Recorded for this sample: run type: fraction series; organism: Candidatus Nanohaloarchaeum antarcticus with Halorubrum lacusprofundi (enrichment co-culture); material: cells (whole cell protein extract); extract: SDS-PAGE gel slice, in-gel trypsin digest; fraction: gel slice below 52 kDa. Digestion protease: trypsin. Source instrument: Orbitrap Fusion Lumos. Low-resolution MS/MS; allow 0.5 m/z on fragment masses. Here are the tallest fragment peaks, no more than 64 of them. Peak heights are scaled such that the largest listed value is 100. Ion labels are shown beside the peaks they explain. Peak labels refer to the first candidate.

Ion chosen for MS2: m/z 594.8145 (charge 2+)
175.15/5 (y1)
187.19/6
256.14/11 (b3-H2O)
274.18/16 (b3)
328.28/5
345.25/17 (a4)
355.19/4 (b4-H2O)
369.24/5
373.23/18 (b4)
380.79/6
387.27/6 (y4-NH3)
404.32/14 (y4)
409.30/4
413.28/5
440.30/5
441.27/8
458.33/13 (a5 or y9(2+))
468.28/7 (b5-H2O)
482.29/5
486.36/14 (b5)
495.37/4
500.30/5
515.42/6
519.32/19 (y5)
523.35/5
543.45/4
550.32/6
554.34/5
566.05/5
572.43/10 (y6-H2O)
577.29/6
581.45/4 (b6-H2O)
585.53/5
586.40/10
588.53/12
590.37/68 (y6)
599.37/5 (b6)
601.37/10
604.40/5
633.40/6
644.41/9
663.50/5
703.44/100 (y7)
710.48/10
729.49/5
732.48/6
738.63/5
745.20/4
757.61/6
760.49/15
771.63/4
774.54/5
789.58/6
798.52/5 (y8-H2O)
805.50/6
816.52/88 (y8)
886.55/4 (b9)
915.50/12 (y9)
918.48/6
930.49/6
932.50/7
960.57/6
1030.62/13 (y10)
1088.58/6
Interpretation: GTDVLIADTAGR (almost certain)
Modified residues: none | Theoretical neutral mass: 1187.6146 Da | Error: -0.1 ppm | Explained intensity: 64% | Bond coverage: 9 of 11 | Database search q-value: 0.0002 | Measured neutral mass: 1187.614 Da | Residues whose order the peaks leave open: G1-T2, A10-G11